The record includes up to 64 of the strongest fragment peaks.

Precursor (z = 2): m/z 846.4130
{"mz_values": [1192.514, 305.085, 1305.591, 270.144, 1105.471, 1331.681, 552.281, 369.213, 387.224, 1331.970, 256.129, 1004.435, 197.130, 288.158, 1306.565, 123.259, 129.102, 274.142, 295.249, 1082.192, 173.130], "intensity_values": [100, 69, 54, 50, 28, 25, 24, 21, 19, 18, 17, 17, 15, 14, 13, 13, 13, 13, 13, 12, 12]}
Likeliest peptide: ISSVLSTSYSDTEFR
Reliability: 0.90
Next best: -
Molecular formula: C73H114N18O28
Intensity explained: 66%
Bonds covered: 6 of 14
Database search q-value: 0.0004
Protein match: Conserved oligomeric Golgi complex subunit 6 (SMACR_08311, A0A8S8ZN61)
Order taken from the database: I1-S3, S8-D11, T12-R15
Assignments: [(552.281, "y4"), (1004.435, "y8"), (1105.471, "y9"), (1192.514, "y10"), (1305.591, "y11"), (288.158, "b3"), (387.224, "b4"), (270.144, "b3-H2O"), (369.213, "b4-H2O"), (173.130, "a2"), (256.129, "internal SSV-H2O"), (274.142, "internal SSV")]

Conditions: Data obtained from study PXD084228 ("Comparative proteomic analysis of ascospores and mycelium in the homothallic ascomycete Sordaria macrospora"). The biological source of the sample is Sordaria macrospora. The study compares the proteomes of wild-type Sordaria macrospora sexual spores (ascospores) and vegetative mycelium to understand spore stress resistance. Three biological replicates per stage were analysed by label-free quantitative LC-MS after gel fractionation of each sample. The sample: genotype: wild type; medium: SWG medium. Digestion: trypsin. Acquisition: HCD on Q Exactive HF.